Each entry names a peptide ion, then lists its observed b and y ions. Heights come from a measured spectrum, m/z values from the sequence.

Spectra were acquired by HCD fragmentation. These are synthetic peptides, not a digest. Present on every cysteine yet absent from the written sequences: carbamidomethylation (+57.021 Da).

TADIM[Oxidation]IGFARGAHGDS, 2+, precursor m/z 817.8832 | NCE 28
173.0921 12 b2
288.1190 80 b3
401.2031 21 b4
415.1572 36 y4
486.1943 3 y5
543.2158 8 y6
544.2676 5 y11^2
548.2385 31 b5
610.8082 2 b12^2
617.7853 27 y12^2
661.3225 11 b6
674.3273 39 y13^2
679.3377 37 b13^2
699.3169 12 y7
707.8484 13 b14^2
718.3440 82 b7
731.8408 35 y14^2
765.3619 32 b15^2
767.3594 7 y15^2
770.3540 21 y8
917.4224 19 y9
974.4438 100 y10
1087.5280 51 y11
1092.5507 9 b10
1220.6093 18 b12
1234.5634 30 y12
1347.6473 4 y13
1357.6681 3 b13
1462.6743 3 y14

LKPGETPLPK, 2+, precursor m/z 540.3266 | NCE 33
147.1128 4 y1
242.1863 21 b2
244.1656 18 y2
419.7371 52 y8^2
454.3024 12 y4
483.7846 7 y9^2
555.3501 5 y5
684.3926 2 y6
723.4036 1 b7
741.4141 9 y7
836.4876 2 b8
838.4669 100 y8

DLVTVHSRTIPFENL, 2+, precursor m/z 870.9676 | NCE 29
132.1019 4 y1
229.1183 79 b2
246.1448 17 y2
328.1867 30 b3
375.1874 10 y3
429.2344 28 b4
454.7511 2 b8^2
505.2749 15 b9^2
522.2559 5 y4
528.3028 3 b5
561.8170 22 b10^2
607.3198 12 y10^2
610.3433 10 b11^2
619.3086 100 y5
656.8541 3 y11^2
665.3617 10 b6
683.8775 11 b12^2
707.3779 9 y12^2
732.3926 5 y6
748.3988 35 b13^2
752.3937 5 b7
756.9121 9 y13^2
805.4203 23 b14^2
813.4541 4 y14^2
908.4948 6 b8
989.5414 7 y8
1009.5425 13 b9
1076.5735 30 y9
1122.6266 97 b10
1213.6324 56 y10
1312.7008 16 y11
1366.7478 7 b12
1413.7485 31 y12
1495.7904 11 b13
1512.8169 4 y13

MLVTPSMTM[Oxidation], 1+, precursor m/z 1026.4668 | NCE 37
166.0532 48 y1
245.1318 98 b2
267.1009 100 y2
344.2002 19 b3
398.1414 21 y3
445.2479 9 b4
485.1734 9 y4
582.2262 47 y5
683.2739 6 y6

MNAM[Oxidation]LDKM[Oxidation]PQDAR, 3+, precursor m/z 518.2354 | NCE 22
175.1190 1 y1
246.0907 30 b2
246.1561 20 y2
293.6508 15 y5^2
317.1278 11 b3
361.1830 5 y3
367.1685 5 y6^2
431.2160 7 y7^2
464.1632 6 b4
484.2059 8 b8^2
488.7295 19 y8^2
489.2416 11 y4
532.7323 1 b9^2
545.2715 31 y9^2
577.2473 3 b5
586.2944 30 y5
596.7616 2 b10^2
618.7892 34 y10^2
654.3077 100 y11^2
692.2742 4 b6
711.3292 64 y12^2
733.3298 3 y6
820.3692 10 b7
861.4247 1 y7
967.4046 5 b8

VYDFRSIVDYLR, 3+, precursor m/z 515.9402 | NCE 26
175.1190 2 y1
226.1368 1 y3^2
263.1390 11 b2
283.6503 1 y4^2
288.2030 1 y2
333.1845 2 y5^2
341.1714 1 b5^2
378.1660 2 b3
384.6874 1 b6^2
389.7265 1 y6^2
441.2294 1 b7^2
451.2664 7 y3
490.7636 1 b8^2
511.2931 1 y8^2
548.2771 1 b9^2
566.2933 8 y4
584.8273 30 y9^2
642.3408 100 y10^2
665.3617 6 y5
681.3355 1 b5
723.8724 58 y11^2
768.3675 1 b6
778.4457 1 y6
865.4778 1 y7
881.4516 2 b7
980.5200 1 b8
1095.5470 1 b9

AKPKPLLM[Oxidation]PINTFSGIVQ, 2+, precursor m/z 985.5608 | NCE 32
147.0764 80 y1
200.1394 21 b2
246.1448 100 y2
425.2871 7 b4
503.2824 4 y5
553.3438 3 b10^2
635.4239 4 b6
660.8890 14 b12^2
748.5080 15 b7
777.9393 5 b14^2
806.4500 27 b15^2
862.9920 17 b16^2
895.5434 37 b8
912.5262 5 b17^2
1105.6802 17 b10
1219.7231 9 b11
1320.7708 7 b12
1467.8392 5 b13
1611.8927 12 b15
1724.9768 10 b16